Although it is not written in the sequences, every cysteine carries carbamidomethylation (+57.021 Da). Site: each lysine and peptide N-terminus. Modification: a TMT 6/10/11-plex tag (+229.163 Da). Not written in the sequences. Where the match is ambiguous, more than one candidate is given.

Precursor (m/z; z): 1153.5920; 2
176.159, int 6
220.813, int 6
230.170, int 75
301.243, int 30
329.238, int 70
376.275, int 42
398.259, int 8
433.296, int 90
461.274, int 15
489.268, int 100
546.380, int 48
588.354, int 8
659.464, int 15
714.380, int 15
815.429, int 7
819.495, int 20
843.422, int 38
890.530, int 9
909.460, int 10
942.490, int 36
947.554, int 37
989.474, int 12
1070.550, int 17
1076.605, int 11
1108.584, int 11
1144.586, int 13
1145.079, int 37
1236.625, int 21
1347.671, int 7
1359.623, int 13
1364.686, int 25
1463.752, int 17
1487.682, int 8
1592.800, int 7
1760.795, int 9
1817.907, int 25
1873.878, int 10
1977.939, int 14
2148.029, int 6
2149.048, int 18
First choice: VCPQEVQCEGACILGK
Assignment confidence: 99%
Mods: only the fixed ones
Calculated monoisotopic mass: 2305.1634 Da
Matched intensity: 93%
Backbone bonds with an ion: 14 of 15
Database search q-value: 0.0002
Source protein: Glutamate synthase (NADPH), homotetrameric (gltA, A0A6P1ZBI1)
Taxon: Oceanidesulfovibrio marinus
Measured neutral mass: 2305.169 Da
Stretches of unproven order: P3-Q4
Matched peaks: 376.275 (y1 +K); 433.296 (y2 +G); 546.380 (y3 +L); 659.464 (y4 +I); 819.495 (y5 +C); 890.530 (y6 +A); 947.554 (y7 +G); 1076.605 (y8 +E); 1236.625 (y9 +C); 1364.686 (y10 +Q); 1463.752 (y11 +V); 1592.800 (y12 +E); 1817.907 (y14 +PQ); 909.460 (y14^2); 1977.939 (y15 +C); 989.474 (y15^2); 329.238 (b1 +V); 489.268 (b2 +C); 714.380 (b4 +PQ); 843.422 (b5 +E); 942.490 (b6 +V); 1070.550 (b7 +Q); 1359.623 (b9 +CE); 1487.682 (b11 +GA); 1760.795 (b13 +CI); 1873.878 (b14 +L); 301.243 (a1); 461.274 (a2); 815.429 (a5); 1144.586 (prec-H2O^2); 1145.079 (prec-NH3^2); 230.170 (tag ion)

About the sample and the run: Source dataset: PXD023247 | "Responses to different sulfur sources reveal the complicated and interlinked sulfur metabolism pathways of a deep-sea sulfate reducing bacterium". The sample material stems from Oceanidesulfovibrio marinus. The peptides result from digestion with trypsin. Note that the data were acquired on Q Exactive Plus with HCD fragmentation.